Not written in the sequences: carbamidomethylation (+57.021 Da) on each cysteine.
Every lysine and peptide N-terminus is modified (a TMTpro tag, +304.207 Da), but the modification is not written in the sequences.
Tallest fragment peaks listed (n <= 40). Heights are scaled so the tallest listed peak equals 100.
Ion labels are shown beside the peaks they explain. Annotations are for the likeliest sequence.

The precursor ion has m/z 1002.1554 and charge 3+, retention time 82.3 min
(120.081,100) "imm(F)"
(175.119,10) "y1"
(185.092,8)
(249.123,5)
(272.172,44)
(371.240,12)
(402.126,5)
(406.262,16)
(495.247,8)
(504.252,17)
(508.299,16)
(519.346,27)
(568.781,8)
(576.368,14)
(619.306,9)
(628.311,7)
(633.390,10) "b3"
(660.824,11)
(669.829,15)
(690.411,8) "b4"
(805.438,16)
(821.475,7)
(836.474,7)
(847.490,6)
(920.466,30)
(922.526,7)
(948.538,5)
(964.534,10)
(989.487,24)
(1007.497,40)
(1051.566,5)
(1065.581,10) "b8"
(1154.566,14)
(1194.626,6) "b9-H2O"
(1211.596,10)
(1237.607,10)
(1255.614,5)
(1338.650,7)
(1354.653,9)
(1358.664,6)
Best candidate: SGR(+28.03)GGNFGFGDSRGGGGNFGPGPGSNFR
ID confidence: 30%
Alternative assignments: none
Neutral mass: 3003.444 Da

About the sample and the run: Species listed for the study: Acyrthosiphon pisum and Mus musculus. Proteolysis: trypsin. The spectra were recorded with HCD fragmentation.